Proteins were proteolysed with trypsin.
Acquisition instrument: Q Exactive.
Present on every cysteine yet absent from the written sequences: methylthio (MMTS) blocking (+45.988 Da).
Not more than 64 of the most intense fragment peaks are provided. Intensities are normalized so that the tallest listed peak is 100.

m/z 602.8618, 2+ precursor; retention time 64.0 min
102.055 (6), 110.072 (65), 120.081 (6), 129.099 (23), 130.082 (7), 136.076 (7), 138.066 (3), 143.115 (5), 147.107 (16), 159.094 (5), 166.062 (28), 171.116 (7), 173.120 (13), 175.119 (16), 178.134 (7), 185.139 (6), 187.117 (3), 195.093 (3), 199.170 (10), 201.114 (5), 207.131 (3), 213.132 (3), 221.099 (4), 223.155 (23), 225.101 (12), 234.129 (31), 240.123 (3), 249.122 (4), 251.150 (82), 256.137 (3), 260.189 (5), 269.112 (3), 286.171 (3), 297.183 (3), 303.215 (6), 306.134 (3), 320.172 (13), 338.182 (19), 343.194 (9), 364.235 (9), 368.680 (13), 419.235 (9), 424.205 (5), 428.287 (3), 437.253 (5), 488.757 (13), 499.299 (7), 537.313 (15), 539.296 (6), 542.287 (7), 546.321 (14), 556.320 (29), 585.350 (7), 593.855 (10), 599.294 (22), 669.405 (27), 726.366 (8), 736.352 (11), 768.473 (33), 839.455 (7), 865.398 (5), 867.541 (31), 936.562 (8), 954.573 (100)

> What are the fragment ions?
175.119 -> y1 +R | 499.299 -> y5 | 556.320 -> y6 +G | 669.405 -> y7 +I | 768.473 -> y8 +V | 867.541 -> y9 +V | 954.573 -> y10 +S | 546.321 -> y11^2+ +H | 251.150 -> b2 +LH | 338.182 -> b3 +S | 437.253 -> b4 +V | 539.296 -> y6-NH3 | 936.562 -> y10-H2O | 537.313 -> y11-H2O^2+ | 320.172 -> b3-H2O | 223.155 -> a2 | 593.855 -> precursor-H2O^2+ | 110.072 -> imm H

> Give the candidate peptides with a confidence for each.
1) LHSVVIGPGLGR (confidence 99%)